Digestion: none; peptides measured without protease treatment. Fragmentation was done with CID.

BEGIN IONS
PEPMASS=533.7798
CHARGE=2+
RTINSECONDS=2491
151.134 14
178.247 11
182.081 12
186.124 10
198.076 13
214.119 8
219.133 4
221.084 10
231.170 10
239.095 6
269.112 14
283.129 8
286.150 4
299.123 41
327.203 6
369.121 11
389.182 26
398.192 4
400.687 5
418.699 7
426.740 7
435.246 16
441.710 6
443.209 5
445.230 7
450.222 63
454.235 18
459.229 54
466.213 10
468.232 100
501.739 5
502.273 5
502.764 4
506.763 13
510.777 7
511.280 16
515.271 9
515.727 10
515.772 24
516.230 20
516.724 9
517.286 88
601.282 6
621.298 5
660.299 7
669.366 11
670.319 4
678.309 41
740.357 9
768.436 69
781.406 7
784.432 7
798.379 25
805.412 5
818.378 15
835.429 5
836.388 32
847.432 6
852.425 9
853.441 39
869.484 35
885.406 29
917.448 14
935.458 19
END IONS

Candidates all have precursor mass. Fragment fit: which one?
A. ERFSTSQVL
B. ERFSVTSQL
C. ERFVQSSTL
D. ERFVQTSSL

A, which is ERFSTSQVL.

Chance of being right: 99%
Fragment ions:
468.232: b8²⁺
459.229: b8-H2O²⁺
836.388: b7
935.458: b8
818.378: b7-H2O
917.448: b8-H2O
231.170: y2
781.406: y7
418.699: b7²⁺
621.298: b5
286.150: b2
Probably co-isolated: YPQPPSQSY, charge 2, m/z 533.75; its peaks: y1 182.081, y2 269.112, b3 389.182, b6 670.319, y6 678.309, b7 798.379, b8 885.406